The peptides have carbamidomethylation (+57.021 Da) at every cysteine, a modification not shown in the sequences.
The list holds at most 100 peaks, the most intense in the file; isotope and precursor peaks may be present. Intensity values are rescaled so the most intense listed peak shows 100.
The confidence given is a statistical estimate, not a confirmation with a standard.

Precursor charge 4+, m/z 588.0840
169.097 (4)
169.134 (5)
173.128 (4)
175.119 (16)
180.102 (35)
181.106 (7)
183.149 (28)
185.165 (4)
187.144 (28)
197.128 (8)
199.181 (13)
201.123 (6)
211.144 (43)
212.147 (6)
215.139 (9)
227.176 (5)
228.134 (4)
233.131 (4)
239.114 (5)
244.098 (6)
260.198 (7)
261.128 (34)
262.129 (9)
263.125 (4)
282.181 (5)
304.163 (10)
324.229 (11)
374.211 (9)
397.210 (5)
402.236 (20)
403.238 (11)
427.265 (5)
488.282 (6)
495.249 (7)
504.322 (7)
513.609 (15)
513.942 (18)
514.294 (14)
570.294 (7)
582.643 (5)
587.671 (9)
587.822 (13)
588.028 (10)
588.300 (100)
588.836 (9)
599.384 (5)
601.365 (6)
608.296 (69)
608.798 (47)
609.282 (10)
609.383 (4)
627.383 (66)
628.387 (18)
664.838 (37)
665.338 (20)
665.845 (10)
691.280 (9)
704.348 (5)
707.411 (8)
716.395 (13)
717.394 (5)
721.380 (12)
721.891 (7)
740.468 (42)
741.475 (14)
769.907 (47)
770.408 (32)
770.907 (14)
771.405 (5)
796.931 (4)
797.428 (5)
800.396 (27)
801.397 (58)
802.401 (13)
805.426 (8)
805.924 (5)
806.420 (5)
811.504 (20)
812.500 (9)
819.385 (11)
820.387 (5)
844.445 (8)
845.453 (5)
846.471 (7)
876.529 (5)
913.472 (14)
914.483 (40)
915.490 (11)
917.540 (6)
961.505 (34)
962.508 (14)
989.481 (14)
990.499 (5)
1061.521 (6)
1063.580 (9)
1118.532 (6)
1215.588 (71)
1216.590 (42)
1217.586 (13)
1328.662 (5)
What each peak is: 175.119 y1; 304.163 y2; 819.385 y6; 989.481 y8; 495.249 y8 2+; 1118.532 y9; 1215.588 y10; 608.296 y10 2+; 1328.662 y11; 664.838 y11 2+; 721.380 y12 2+; 769.907 y13 2+; 513.609 y13 3+; 805.426 y14 2+; 427.265 b5; 514.294 b6; 627.383 b7; 740.468 b8; 811.504 b9; 169.097 b2-NH3; 599.384 a7; 173.128 internal SL-CO; 183.149 internal PL-CO; 199.181 internal LL-CO; 201.123 internal SL; 211.144 internal PL; 227.176 internal LL; 228.134 internal GVA; 282.181 internal LAP; 324.229 internal PLL; 397.210 internal LPEG; 212.147 internal PL isotope; 513.942 y13 3+ isotope; 608.798 y10 2+ isotope; 628.387 b7 isotope; 665.338 y11 2+ isotope; 665.845 y11 2+ 2nd isotope; 741.475 b8 isotope; 770.408 y13 2+ isotope; 770.907 y13 2+ 2nd isotope; 771.405 y13 2+ 3rd isotope; 805.924 y14 2+ isotope; 806.420 y14 2+ 2nd isotope; 812.500 b9 isotope; 820.387 y6 isotope; 1216.590 y10 isotope; 1217.586 y10 2nd isotope
Peptide call: KGVAASLLAPLLPEGIKEEEER
Match confidence: firm, 99%
Mods: none | Calculated monoisotopic mass: 2348.2951 Da | Share of listed intensity explained: 55% | Bond coverage: 13 of 21 | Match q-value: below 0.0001 | Organism: Homo sapiens | Precursor neutral mass: 2348.307 Da | Stretches of unproven order: K1-A5, G15-I16, K17-E20

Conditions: The sample material stems from Homo sapiens. The digesting enzyme was trypsin. The fragmentation method was HCD, and the measurements were made on Q Exactive HF.